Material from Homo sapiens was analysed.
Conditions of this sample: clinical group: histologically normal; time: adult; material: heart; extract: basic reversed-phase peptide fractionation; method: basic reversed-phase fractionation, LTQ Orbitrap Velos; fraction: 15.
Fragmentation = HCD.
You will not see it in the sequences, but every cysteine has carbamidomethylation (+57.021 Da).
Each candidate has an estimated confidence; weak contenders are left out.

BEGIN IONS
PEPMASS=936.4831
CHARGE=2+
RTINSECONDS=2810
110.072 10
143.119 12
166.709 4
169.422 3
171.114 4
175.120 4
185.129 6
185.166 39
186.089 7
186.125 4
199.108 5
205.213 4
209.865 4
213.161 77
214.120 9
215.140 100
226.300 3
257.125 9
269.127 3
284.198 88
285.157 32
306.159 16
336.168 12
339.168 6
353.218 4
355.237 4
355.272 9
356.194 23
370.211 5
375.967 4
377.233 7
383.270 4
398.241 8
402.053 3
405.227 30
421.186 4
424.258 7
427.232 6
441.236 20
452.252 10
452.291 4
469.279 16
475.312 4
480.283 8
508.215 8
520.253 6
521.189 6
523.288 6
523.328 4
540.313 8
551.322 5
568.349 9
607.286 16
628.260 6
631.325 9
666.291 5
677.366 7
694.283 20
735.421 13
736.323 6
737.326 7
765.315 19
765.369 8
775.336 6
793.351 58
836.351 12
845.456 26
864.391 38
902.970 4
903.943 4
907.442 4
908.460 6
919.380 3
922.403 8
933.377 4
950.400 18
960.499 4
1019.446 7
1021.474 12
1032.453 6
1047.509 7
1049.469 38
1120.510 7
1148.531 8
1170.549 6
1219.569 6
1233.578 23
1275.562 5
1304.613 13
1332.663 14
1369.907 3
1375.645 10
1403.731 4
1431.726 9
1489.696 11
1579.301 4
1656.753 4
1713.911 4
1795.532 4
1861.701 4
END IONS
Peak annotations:
m/z 110.072: Imm-H
m/z 143.119: int AV-28
m/z 171.114: int AV
m/z 185.129: int LA
m/z 185.166: a2
m/z 186.089: int NA
m/z 186.125: int VN-28
m/z 213.161: b2
m/z 214.120: int VN
m/z 215.140: y2
m/z 257.125: int NAA
m/z 284.198: b3
m/z 285.157: int AVN
m/z 306.159: int PAH
m/z 355.272: a4
m/z 356.194: int AVNA
m/z 383.270: b4
m/z 398.241: int LAVN
m/z 405.227: int PAHV
m/z 421.186: int DPAH
m/z 441.236: y4
m/z 480.283: b5-17
m/z 551.322: b6-17
m/z 568.349: b6
m/z 631.325: int PAHVPE
m/z 677.366: y6
m/z 845.456: y8
m/z 1047.509: y10
m/z 1233.578: y12
m/z 1304.613: y13
m/z 1332.663: b14
m/z 1375.645: y14
m/z 1403.731: a15
m/z 1431.726: b15
m/z 1489.696: y15
Candidates:
  VLAVNAAGESDPAHVPEPV, probability 99%
Modified residues: none; Elemental formula: C82H130N22O28; Precursor mass error: +4.9 ppm; Organism: Homo sapiens; Neutral mass: 1870.952 Da